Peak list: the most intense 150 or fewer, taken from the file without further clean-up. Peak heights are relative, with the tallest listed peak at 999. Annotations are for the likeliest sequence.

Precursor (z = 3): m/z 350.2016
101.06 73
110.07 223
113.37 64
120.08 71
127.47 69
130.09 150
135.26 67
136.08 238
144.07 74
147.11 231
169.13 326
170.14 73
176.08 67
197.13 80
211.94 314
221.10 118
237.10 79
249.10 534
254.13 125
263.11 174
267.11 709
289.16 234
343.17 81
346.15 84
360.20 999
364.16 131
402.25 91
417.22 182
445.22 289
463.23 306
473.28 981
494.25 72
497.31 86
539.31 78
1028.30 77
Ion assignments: 110.07 [imm(H)], 169.13 [internal PV-28], 170.14 [internal PV-28+i], 197.13 [internal PV], 249.10 [b2-18], 267.11 [b2], 343.17 [y3-17], 346.15 [b3-18], 360.20 [y3], 364.16 [b3], 445.22 [b4-18], 463.23 [b4], 473.28 [y4]
Call: EHPVLLNRA - 99%
Precursor mass error: +0.4 ppm
Bonds covered: 5 of 8
From protein: DNA-directed RNA polymerase subunit beta' (rpoC, P37871)
Location: 407-415
Organism: Bacillus subtilis
Specificity: one end was not made by the enzyme
Residues whose order the peaks leave open: E1-H2, N7-A9

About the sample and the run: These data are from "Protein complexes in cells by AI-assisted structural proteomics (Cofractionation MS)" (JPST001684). The sample comes from Bacillus subtilis subsp. subtilis str. 168. Recorded for this sample: strain: 168. The protease used was trypsin. Note that the instrument was Q Exactive.